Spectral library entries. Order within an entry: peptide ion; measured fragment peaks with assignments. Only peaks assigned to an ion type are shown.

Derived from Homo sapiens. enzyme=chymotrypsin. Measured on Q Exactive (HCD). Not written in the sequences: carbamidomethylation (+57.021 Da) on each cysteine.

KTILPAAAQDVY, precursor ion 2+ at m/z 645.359
136.076	19	immonium Y
169.097	5	internal PA
182.081	41	y1
187.108	16	internal DV-CO
200.103	8	internal AQ
215.103	7	internal DV
215.139	4	internal TI
230.149	5	b2
240.134	11	internal PAA
244.093	24	internal QD
263.139	47	y2-H2O
281.149	10	y2
311.172	8	internal PAAA
315.130	23	internal AQD
325.224	5	b3-H2O
328.225	5	internal TIL
343.163	5	internal QDV
343.233	10	b3
348.226	6	b7++
383.745	8	b8++
386.164	8	internal AAQD
414.198	4	internal AQDV
428.322	6	a4
438.307	12	b4-H2O
439.229	10	internal PAAAQ
456.318	51	b4
505.290	5	b10++
553.370	3	b5
554.256	68	internal PAAAQD
624.407	15	b6
695.444	43	b7
766.486	27	b8
816.384	3	y8-H2O
834.397	12	y8
894.536	13	b9
992.548	4	b10-NH3
1009.568	100	b10
1108.634	11	b11
Certainty: 0.99